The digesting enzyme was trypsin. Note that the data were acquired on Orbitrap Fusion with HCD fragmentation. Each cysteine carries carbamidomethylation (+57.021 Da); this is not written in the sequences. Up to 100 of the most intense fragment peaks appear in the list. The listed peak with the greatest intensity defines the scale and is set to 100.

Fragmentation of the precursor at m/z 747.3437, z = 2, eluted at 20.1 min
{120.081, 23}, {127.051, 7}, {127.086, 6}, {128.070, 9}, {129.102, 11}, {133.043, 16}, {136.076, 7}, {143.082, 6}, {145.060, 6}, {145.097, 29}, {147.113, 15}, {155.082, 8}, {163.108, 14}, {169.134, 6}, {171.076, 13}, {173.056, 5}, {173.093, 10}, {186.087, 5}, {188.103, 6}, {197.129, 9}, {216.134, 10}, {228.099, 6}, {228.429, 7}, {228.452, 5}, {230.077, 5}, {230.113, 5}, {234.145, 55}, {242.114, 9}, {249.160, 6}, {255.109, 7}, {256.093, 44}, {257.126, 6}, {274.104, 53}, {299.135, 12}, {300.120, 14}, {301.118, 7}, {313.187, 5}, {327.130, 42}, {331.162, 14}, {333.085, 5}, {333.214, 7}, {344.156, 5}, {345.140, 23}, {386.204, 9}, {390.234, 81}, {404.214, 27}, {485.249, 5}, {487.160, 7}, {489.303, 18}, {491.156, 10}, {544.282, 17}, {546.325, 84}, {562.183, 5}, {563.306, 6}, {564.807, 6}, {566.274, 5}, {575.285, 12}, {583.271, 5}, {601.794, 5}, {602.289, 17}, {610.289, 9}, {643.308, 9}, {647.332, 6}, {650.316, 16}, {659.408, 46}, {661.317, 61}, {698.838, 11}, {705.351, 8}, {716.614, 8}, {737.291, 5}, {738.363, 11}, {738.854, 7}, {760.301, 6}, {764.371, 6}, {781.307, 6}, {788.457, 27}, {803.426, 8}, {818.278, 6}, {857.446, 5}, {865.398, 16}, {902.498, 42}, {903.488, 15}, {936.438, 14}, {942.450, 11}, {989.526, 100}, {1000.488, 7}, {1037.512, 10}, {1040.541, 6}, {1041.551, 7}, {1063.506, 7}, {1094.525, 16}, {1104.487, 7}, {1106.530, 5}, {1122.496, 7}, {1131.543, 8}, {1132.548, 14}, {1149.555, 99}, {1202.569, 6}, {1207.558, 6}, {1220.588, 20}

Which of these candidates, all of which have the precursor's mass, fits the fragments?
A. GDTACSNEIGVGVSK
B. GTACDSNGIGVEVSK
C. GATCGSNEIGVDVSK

Candidate A: GDTACSNEIGVGVSK. Matched b and y ions: 17 for A, 7 for B and 4 for C.

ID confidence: fairly confident
Fragment ions: 147.113 is y1; 234.145 is y2; 333.214 is y3; 390.234 is y4; 489.303 is y5; 546.325 is y6; 659.408 is y7; 788.457 is y8; 902.498 is y9; 989.526 is y10; 1149.555 is y11; 575.285 is y11++; 1220.588 is y12; 661.317 is y13++; 173.056 is b2; 274.104 is b3; 345.140 is b4; 129.102 is y1-H2O; 216.134 is y2-H2O; 1131.543 is y11-H2O; 566.274 is y11-H2O++; 1202.569 is y12-H2O; 601.794 is y12-H2O++; 602.289 is y12-NH3++; 256.093 is b3-H2O; 327.130 is b4-H2O; 487.160 is b5-H2O; 145.060 is a2; 145.097 is int TA-CO; 155.082 is int TA-H2O; 173.093 is int TA; 313.187 is int GVGV; 491.156 is int CSNE; 133.043 is Imm-C(cam)